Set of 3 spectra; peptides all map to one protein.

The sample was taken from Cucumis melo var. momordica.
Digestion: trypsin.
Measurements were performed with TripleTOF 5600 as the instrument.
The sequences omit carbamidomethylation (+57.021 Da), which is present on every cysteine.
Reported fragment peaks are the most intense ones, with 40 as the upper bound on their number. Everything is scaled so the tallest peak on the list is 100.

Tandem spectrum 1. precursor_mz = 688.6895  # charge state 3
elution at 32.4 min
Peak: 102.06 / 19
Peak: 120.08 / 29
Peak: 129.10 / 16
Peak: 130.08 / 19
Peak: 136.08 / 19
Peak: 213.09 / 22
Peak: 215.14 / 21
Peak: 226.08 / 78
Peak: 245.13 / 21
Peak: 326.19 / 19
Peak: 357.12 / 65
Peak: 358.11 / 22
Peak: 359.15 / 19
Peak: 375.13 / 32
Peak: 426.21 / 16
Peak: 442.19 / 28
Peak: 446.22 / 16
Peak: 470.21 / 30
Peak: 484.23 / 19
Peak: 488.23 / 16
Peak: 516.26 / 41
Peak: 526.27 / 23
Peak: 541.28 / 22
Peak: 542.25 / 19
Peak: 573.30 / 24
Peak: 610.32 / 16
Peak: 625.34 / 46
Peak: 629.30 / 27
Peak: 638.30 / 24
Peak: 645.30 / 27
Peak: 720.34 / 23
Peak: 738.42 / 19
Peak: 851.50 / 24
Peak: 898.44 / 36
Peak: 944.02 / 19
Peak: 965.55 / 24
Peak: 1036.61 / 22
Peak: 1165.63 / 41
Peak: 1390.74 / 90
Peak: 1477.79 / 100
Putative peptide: (+42.01)-SNMLVSPQEANLLVQNHK
Estimated probability: 99%
Annotation:
Peak: 102.06 / 19 [a1]
Peak: 120.08 / 29 [unknown]
Peak: 129.10 / 16 [y1-18]
Peak: 130.08 / 19 [unknown]
Peak: 136.08 / 19 [unknown]
Peak: 213.09 / 22 [unknown]
Peak: 215.14 / 21 [unknown]
Peak: 226.08 / 78 [b2-18]
Peak: 245.13 / 21 [unknown]
Peak: 326.19 / 19 [unknown]
Peak: 357.12 / 65 [b3-18]
Peak: 358.11 / 22 [unknown]
Peak: 359.15 / 19 [unknown]
Peak: 375.13 / 32 [b3]
Peak: 426.21 / 16 [unknown]
Peak: 442.19 / 28 [internal SPQE]
Peak: 446.22 / 16 [unknown]
Peak: 470.21 / 30 [b4-18]
Peak: 484.23 / 19 [unknown]
Peak: 488.23 / 16 [unknown]
Peak: 516.26 / 41 [unknown]
Peak: 526.27 / 23 [y4]
Peak: 541.28 / 22 [unknown]
Peak: 542.25 / 19 [unknown]
Peak: 573.30 / 24 [unknown]
Peak: 610.32 / 16 [unknown]
Peak: 625.34 / 46 [y5]
Peak: 629.30 / 27 [unknown]
Peak: 638.30 / 24 [unknown]
Peak: 645.30 / 27 [unknown]
Peak: 720.34 / 23 [unknown]
Peak: 738.42 / 19 [y6]
Peak: 851.50 / 24 [y7]
Peak: 898.44 / 36 [unknown]
Peak: 944.02 / 19 [unknown]
Peak: 965.55 / 24 [y8]
Peak: 1036.61 / 22 [y9]
Peak: 1165.63 / 41 [y10]
Peak: 1390.74 / 90 [y12]
Peak: 1477.79 / 100 [y13]

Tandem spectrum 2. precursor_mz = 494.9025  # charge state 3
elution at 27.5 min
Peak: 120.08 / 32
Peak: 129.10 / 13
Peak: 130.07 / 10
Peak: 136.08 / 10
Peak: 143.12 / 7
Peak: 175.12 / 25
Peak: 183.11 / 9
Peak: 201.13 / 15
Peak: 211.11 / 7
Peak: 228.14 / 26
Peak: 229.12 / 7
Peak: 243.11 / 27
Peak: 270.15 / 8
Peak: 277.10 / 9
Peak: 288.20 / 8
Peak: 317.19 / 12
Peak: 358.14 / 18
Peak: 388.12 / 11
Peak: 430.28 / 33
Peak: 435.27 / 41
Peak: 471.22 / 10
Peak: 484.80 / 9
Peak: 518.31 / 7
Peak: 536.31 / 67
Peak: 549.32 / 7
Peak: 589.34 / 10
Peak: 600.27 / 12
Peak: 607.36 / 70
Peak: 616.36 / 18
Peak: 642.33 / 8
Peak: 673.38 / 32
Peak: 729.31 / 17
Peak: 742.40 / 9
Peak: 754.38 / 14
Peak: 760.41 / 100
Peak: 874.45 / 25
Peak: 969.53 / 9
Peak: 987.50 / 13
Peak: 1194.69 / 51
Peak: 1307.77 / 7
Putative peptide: NQDIEEM(+15.99)ATFIR
Estimated probability: 99%
Annotation:
Peak: 120.08 / 32 [imm. F]
Peak: 129.10 / 13 [unknown]
Peak: 130.07 / 10 [unknown]
Peak: 136.08 / 10 [unknown]
Peak: 143.12 / 7 [unknown]
Peak: 175.12 / 25 [y1]
Peak: 183.11 / 9 [unknown]
Peak: 201.13 / 15 [unknown]
Peak: 211.11 / 7 [unknown]
Peak: 228.14 / 26 [unknown]
Peak: 229.12 / 7 [unknown]
Peak: 243.11 / 27 [b2]
Peak: 270.15 / 8 [unknown]
Peak: 277.10 / 9 [unknown]
Peak: 288.20 / 8 [y2]
Peak: 317.19 / 12 [unknown]
Peak: 358.14 / 18 [b3]
Peak: 388.12 / 11 [unknown]
Peak: 430.28 / 33 [unknown]
Peak: 435.27 / 41 [y3]
Peak: 471.22 / 10 [b4]
Peak: 484.80 / 9 [unknown]
Peak: 518.31 / 7 [y4-18]
Peak: 536.31 / 67 [y4]
Peak: 549.32 / 7 [unknown]
Peak: 589.34 / 10 [y5-18]
Peak: 600.27 / 12 [b5]
Peak: 607.36 / 70 [y5]
Peak: 616.36 / 18 [unknown]
Peak: 642.33 / 8 [unknown]
Peak: 673.38 / 32 [unknown]
Peak: 729.31 / 17 [b6]
Peak: 742.40 / 9 [unknown]
Peak: 754.38 / 14 [y6]
Peak: 760.41 / 100 [unknown]
Peak: 874.45 / 25 [unknown]
Peak: 969.53 / 9 [unknown]
Peak: 987.50 / 13 [unknown]
Peak: 1194.69 / 51 [unknown]
Peak: 1307.77 / 7 [unknown]

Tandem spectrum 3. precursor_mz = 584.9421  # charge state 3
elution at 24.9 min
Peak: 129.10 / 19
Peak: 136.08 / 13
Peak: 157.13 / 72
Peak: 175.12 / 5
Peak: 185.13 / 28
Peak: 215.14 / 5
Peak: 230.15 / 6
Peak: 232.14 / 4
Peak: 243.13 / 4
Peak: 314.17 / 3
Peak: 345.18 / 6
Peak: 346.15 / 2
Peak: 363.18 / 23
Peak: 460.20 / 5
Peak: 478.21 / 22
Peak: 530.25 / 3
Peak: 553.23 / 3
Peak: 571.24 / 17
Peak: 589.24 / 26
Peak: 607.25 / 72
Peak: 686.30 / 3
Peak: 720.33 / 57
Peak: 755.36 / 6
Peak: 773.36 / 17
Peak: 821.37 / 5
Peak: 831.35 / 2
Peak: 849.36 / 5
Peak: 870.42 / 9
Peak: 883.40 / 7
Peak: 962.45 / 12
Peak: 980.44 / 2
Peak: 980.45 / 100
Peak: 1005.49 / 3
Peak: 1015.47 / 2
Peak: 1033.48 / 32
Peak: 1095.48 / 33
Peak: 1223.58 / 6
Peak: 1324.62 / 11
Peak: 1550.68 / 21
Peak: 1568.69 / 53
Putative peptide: AIEDTKDPYIEDMGR
Estimated probability: 99%
Annotation:
Peak: 129.10 / 19 [unknown]
Peak: 136.08 / 13 [imm. Y]
Peak: 157.13 / 72 [a2]
Peak: 175.12 / 5 [y1]
Peak: 185.13 / 28 [b2]
Peak: 215.14 / 5 [unknown]
Peak: 230.15 / 6 [unknown]
Peak: 232.14 / 4 [y2]
Peak: 243.13 / 4 [unknown]
Peak: 314.17 / 3 [b3]
Peak: 345.18 / 6 [internal DTK]
Peak: 346.15 / 2 [unknown]
Peak: 363.18 / 23 [y3]
Peak: 460.20 / 5 [internal DTKD]
Peak: 478.21 / 22 [y4]
Peak: 530.25 / 3 [b5]
Peak: 553.23 / 3 [unknown]
Peak: 571.24 / 17 [unknown]
Peak: 589.24 / 26 [y5-18]
Peak: 607.25 / 72 [y5]
Peak: 686.30 / 3 [unknown]
Peak: 720.33 / 57 [y6]
Peak: 755.36 / 6 [b7-18]
Peak: 773.36 / 17 [b7]
Peak: 821.37 / 5 [unknown]
Peak: 831.35 / 2 [unknown]
Peak: 849.36 / 5 [unknown]
Peak: 870.42 / 9 [b8]
Peak: 883.40 / 7 [y7]
Peak: 962.45 / 12 [y8-18]
Peak: 980.44 / 2 [unknown]
Peak: 980.45 / 100 [y8]
Peak: 1005.49 / 3 [a9]
Peak: 1015.47 / 2 [b9-18]
Peak: 1033.48 / 32 [b9]
Peak: 1095.48 / 33 [y9]
Peak: 1223.58 / 6 [y10]
Peak: 1324.62 / 11 [y11]
Peak: 1550.68 / 21 [y13-18]
Peak: 1568.69 / 53 [y13]

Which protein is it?
Cysteine proteinase inhibitor 5-like (E5676_scaffold48614G00010, A0A5A7UB42).

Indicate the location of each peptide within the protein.
SNMLVSPQEANLLVQNHK (2-19), AIEDTKDPYIEDMGR (25-39), NQDIEEMATFIR (48-59).

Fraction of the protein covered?
45 of 125 residues covered (36%).